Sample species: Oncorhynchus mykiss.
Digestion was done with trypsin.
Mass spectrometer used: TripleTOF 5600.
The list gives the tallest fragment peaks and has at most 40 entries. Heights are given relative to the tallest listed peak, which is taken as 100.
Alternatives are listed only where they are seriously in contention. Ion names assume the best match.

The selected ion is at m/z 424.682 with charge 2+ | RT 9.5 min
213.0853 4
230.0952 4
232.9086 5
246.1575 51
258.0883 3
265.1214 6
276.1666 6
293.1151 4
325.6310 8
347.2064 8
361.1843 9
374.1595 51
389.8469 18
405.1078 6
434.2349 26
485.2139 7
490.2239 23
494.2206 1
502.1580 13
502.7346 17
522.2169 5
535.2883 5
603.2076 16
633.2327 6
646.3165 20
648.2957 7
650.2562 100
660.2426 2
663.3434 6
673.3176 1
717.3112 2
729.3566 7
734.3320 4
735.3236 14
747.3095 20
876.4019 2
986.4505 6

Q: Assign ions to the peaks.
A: [(246.1575, "y2 +AR"), (361.1843, "y3 +D"), (490.2239, "y4 +E"), (650.2562, "y5 +C[Carbamidomethyl]"), (325.6310, "y5^2"), (747.3095, "y6 +P"), (374.1595, "y6^2"), (603.2076, "b5"), (633.2327, "y5-NH3"), (230.0952, "PC[Carbamidomethyl]-CO internal"), (258.0883, "PC[Carbamidomethyl] internal"), (405.1078, "C[Carbamidomethyl]ED internal"), (502.1580, "PC[Carbamidomethyl]ED internal")]

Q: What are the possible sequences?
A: TPC[Carbamidomethyl]EDAR, 99%

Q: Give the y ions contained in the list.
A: y2, y3, y4, y5 and y6.

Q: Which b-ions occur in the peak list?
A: b5.

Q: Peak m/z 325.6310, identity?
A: You are looking at y5^2 at m/z 325.6310, which corresponds to the last 5 residues (CEDAR), charge 2+.

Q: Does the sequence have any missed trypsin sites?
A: Missed cleavages: none.